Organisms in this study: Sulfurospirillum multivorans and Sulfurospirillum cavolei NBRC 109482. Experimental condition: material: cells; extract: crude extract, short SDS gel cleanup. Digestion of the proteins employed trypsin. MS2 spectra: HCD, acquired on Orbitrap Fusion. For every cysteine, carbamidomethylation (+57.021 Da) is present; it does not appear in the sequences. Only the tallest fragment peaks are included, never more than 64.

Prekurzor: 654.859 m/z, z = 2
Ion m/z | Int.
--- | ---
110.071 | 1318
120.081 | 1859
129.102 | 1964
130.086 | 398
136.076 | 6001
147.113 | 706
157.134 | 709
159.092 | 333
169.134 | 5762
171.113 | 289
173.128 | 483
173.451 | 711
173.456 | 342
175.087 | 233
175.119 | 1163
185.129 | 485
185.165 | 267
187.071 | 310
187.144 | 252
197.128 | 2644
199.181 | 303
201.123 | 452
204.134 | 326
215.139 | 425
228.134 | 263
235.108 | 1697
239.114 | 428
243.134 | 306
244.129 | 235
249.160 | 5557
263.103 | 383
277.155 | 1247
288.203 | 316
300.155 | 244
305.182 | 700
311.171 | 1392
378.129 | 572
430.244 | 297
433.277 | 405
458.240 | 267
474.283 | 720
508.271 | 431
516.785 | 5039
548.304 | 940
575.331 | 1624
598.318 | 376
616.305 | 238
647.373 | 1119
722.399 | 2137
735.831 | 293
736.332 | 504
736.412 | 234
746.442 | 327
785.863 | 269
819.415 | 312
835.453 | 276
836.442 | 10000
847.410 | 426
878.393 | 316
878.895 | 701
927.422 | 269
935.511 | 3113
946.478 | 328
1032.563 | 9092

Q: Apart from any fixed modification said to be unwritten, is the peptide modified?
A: No, there is none to report.

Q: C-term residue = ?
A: Arginine (R)

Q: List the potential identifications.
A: LYPVNFTWLR (prob. 99%)

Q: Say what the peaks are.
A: 175.119 y1 | 288.203 y2 | 474.283 y3 | 575.331 y4 | 722.399 y5 | 836.442 y6 | 935.511 y7 | 1032.563 y8 | 516.785 y8++ | 598.318 y9++ | 277.155 b2 | 819.415 y6-NH3 | 508.271 y8-NH3++ | 249.160 a2 | 169.134 internal PV-CO | 197.128 internal PV | 311.171 internal PVN | 458.240 internal PVNF | 120.081 Imm-F | 136.076 Imm-Y | 159.092 Imm-W
Further peaks fit a co-eluting peptide: DFDITHTPMFHQVEGLVVDKTGK [z=4] - 147.113 y1 | 204.134 y2 | 263.103 b2 | 305.182 y3 | 378.129 b3 | 433.277 y4 | 548.304 y5 | 647.373 y6 | 746.442 y7 | 927.422 b8